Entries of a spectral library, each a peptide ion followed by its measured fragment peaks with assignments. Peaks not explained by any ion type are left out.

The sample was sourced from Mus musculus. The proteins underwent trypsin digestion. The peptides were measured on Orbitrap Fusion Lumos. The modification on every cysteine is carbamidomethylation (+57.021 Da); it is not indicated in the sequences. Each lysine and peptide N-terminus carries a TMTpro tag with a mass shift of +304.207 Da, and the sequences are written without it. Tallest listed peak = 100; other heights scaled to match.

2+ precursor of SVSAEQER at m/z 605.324
112.087 8 immonium R-NH3
158.092 25 y1-NH3
175.119 100 y1
287.134 10 y2-NH3
304.161 12 y2
305.214 10 cleaved tag
392.246 26 b1
415.193 15 y3-NH3
432.219 53 y3
463.319 8 a2
491.314 20 b2
560.335 15 b3-H2O
578.346 35 b3
621.387 8 a4
631.373 8 b4-H2O
632.299 12 y5
649.383 33 b4
719.330 17 y6
778.425 30 b5
818.398 15 y7
1209.637 84 p
Reliability: 99%

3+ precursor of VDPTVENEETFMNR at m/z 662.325
120.080 17 immonium F
175.118 17 y1
272.134 9 y2-NH3
289.161 7 y2
305.214 28 cleaved tag
376.287 12 a1
404.282 29 b1
420.201 9 y3
519.309 100 b2
567.269 15 y4
616.360 8 b3
668.317 27 y5
689.413 7 a4
699.398 52 b4-H2O
717.409 32 b4
779.347 7 y6-H2O
797.359 22 y6
816.475 10 b5
926.401 11 y7
945.518 6 b6
1040.442 17 y8
1152.462 9 y9-NH3
1169.485 14 y9
Reliability: 99%

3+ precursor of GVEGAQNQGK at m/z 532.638
305.214 52 cleaved tag
362.235 31 b1
433.309 17 a2
451.319 68 y1
461.303 54 b2
508.340 72 y2
590.346 36 b3
619.372 27 y3-NH3
647.367 100 b4
690.409 24 a5
718.404 36 b5
Reliability: 99%